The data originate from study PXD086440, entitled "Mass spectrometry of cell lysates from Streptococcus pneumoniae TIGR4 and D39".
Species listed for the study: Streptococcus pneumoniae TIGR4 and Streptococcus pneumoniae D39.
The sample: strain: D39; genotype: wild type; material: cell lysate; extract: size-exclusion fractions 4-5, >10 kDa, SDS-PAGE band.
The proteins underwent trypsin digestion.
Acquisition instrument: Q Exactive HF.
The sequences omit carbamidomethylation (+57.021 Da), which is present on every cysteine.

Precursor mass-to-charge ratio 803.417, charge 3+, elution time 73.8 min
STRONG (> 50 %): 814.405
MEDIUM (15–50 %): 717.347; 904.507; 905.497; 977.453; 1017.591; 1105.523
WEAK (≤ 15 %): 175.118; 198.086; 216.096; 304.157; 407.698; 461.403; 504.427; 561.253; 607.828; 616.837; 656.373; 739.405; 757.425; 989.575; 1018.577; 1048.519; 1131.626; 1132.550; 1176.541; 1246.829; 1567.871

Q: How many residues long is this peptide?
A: It contains 23 residues.

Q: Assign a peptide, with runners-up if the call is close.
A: FGRPVVTFINTAGAYPGVGAEER 0.99

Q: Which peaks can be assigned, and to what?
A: 175.118 y1+ | 198.086 int. NT-H2O | 216.096 int. NT | 304.157 y2+ | 407.698 y8++ | 561.253 y5+ | 607.828 b11-H2O++ | 616.837 b11++ | 656.373 b6+ | 717.347 y7+ | 739.405 b7-H2O+ | 757.425 b7+ | 814.405 y8+ | 904.507 b8+ | 977.453 y9+ | 1017.591 b9+ | 1048.519 y10+ | 1105.523 y11+ | 1131.626 b10+ | 1176.541 y12+

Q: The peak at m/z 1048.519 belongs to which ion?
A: The peak at m/z 1048.519 is assigned to y10+, which represents the last 10 residues (AYPGVGAEER), charge 1+.

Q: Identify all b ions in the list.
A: b6, b7, b8, b9, b10 and b11.